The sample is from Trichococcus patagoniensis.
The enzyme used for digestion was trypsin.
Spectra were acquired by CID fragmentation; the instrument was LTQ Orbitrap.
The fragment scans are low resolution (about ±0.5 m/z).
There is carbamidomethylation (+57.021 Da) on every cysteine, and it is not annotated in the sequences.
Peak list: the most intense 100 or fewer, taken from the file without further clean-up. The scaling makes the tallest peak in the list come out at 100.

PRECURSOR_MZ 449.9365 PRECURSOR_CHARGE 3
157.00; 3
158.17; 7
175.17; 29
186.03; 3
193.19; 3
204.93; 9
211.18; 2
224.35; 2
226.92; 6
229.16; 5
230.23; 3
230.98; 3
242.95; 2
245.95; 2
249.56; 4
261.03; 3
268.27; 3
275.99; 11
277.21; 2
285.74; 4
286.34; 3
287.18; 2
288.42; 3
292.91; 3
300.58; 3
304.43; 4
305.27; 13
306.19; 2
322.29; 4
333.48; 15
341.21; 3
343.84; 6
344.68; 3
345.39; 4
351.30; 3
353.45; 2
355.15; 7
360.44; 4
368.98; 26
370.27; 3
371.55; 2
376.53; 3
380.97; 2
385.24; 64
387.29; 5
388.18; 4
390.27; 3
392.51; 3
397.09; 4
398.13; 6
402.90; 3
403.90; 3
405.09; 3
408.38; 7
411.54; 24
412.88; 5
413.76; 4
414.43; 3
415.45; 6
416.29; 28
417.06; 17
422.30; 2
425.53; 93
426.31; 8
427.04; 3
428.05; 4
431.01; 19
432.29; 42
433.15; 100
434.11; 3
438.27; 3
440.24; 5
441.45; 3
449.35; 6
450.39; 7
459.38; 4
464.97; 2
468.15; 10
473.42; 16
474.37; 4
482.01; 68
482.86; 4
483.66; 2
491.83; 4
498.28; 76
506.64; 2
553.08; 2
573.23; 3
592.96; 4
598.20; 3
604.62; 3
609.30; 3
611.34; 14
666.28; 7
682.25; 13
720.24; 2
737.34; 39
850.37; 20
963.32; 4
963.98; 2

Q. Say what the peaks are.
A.
- y1 +R, 175.17
- y3 +PI, 385.24
- y4 +L, 498.28
- y5 +I, 611.34
- b5, 666.28
- b6 +A, 737.34
- b6 2+, 368.98
- b7 +I, 850.37
- b7 2+, 425.53
- b8 2+ +L, 482.01
- b8-H2O 2+, 473.42

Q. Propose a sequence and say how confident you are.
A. SRFFQAILPIR 0.99

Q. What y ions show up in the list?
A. y1, y3, y4 and y5.

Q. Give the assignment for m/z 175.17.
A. The ion y1 accounts for m/z 175.17: the last residue (R), charge 1+.